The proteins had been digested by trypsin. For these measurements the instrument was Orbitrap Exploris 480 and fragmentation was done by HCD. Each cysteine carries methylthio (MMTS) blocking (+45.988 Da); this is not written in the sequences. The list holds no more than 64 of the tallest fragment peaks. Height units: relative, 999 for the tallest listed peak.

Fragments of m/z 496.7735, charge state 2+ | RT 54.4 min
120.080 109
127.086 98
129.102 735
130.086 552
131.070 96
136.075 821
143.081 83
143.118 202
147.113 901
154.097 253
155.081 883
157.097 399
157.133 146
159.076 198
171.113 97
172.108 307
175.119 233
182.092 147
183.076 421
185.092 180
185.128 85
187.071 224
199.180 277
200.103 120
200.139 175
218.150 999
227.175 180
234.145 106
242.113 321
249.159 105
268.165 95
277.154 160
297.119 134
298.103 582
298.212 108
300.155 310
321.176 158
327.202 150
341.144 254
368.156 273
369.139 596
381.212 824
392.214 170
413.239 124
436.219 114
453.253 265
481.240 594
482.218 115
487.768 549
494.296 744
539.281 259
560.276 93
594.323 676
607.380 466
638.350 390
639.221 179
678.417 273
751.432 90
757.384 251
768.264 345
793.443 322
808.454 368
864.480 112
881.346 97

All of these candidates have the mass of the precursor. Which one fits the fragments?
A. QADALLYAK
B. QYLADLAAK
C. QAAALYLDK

Answer: A, QADALLYAK. Totals of matched b and y ions: 9 for A, 3 for B and 4 for C.

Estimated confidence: 0.99
Interpreted peaks: 129.102 (y1-H2O) | 130.086 (y1-NH3) | 136.075 (immonium Y) | 147.113 (y1) | 157.133 (internal-AL-CO) | 159.076 (internal-AD-CO) | 172.108 (a2) | 182.092 (b2-H2O) | 183.076 (b2-NH3) | 185.128 (internal-AL) | 187.071 (internal-AD) | 200.103 (b2) | 200.139 (y2-H2O) | 218.150 (y2) | 249.159 (internal-LY-CO) | 277.154 (internal-LY) | 297.119 (b3-H2O) | 298.103 (b3-NH3) | 298.212 (internal-ALL) | 300.155 (internal-DAL) | 368.156 (b4-H2O) | 369.139 (b4-NH3) | 381.212 (y3) | 481.240 (b5-H2O) | 487.768 (parent-H2O²⁺) | 494.296 (y4) | 594.323 (b6-H2O) | 607.380 (y5) | 678.417 (y6) | 757.384 (b7-H2O) | 793.443 (y7) | 864.480 (y8)
Likely co-fragmented peptide: LLEGEECR (2+, m/z 497.72): 175.119 (y1) | 227.175 (b2) | 413.239 (b4) | 639.221 (y5) | 768.264 (y6) | 881.346 (y7)